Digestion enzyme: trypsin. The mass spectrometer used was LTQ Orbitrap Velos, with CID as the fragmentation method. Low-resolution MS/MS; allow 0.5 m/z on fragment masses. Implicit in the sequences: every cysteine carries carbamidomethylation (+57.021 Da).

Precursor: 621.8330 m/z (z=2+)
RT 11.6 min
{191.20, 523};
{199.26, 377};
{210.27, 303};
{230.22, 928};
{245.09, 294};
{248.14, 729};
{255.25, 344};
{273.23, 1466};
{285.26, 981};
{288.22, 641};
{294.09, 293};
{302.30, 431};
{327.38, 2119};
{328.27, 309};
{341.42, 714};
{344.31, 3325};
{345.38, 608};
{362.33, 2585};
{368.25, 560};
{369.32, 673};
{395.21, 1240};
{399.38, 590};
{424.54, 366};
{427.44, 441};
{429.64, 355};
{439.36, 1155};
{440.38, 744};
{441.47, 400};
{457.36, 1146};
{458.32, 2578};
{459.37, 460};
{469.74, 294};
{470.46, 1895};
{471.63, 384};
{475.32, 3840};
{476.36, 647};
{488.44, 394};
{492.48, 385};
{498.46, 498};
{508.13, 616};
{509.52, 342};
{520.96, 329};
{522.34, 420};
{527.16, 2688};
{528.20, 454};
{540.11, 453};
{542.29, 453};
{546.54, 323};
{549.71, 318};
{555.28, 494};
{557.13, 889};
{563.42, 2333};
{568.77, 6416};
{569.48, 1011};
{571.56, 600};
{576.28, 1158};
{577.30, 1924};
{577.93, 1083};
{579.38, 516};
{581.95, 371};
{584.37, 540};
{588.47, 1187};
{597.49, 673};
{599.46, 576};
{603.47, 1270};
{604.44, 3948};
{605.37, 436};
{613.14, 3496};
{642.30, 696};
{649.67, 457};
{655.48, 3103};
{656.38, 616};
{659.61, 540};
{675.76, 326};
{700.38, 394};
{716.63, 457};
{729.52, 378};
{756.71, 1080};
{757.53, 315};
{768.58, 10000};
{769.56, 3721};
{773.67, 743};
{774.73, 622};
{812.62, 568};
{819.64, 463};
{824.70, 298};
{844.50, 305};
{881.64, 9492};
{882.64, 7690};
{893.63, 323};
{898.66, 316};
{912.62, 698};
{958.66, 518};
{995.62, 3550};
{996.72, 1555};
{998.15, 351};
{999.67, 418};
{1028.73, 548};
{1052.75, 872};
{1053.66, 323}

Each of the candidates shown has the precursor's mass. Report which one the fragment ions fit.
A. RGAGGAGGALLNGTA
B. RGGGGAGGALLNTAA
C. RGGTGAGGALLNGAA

A

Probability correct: 0.99
Peak identities: 191.20 is y2, 362.33 is y4, 475.32 is y5, 588.47 is y6, 844.50 is y10, 958.66 is y12, 285.26 is b3, 399.38 is b5, 470.46 is b6, 584.37 is b8, 655.48 is b9, 768.58 is b10, 881.64 is b11, 995.62 is b12, 1052.75 is b13, 527.16 is b13 2+, 230.22 is y3-H2O, 344.31 is y4-H2O, 457.36 is y5-H2O, 458.32 is y5-NH3, 613.14 is p-H2O 2+, 459.37 is y5-NH3 isotope, 471.63 is b6 isotope, 476.36 is y5 isotope, 656.38 is b9 isotope, 769.56 is b10 isotope, 996.72 is b12 isotope, 1053.66 is b13 isotope